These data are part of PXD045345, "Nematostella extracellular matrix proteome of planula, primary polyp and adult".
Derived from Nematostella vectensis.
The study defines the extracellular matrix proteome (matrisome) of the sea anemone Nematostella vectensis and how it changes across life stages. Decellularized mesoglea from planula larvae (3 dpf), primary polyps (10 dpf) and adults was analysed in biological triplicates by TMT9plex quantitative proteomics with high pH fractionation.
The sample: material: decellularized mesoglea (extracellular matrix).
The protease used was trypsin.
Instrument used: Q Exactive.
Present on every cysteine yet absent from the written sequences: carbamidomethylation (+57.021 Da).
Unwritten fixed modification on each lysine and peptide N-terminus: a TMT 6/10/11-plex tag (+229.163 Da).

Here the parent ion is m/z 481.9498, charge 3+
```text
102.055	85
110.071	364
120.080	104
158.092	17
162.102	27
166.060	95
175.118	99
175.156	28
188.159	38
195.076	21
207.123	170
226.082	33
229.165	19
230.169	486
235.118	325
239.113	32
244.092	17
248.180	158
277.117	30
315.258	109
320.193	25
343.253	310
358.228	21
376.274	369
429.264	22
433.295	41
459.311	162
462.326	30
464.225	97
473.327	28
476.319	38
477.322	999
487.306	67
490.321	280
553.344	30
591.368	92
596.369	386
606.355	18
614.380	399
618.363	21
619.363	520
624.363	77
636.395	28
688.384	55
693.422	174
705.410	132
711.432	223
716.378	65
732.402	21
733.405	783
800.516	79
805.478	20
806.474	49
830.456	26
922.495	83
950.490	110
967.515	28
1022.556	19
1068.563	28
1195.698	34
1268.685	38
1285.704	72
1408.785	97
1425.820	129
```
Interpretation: ELFNYATK (prob. 80%); or LEFNYATK (prob. 5%)
Observed mass: 1442.828 Da
Assignments (top candidate): 477.322 is y2, 733.405 is b4, 619.363 is b3, 230.169 is intact tag, 376.274 is y1, 459.311 is y2-H2O, 705.410 is a4, 120.080 is imm(F), 591.368 is a3, 102.055 is imm(E), 716.378 is b4-NH3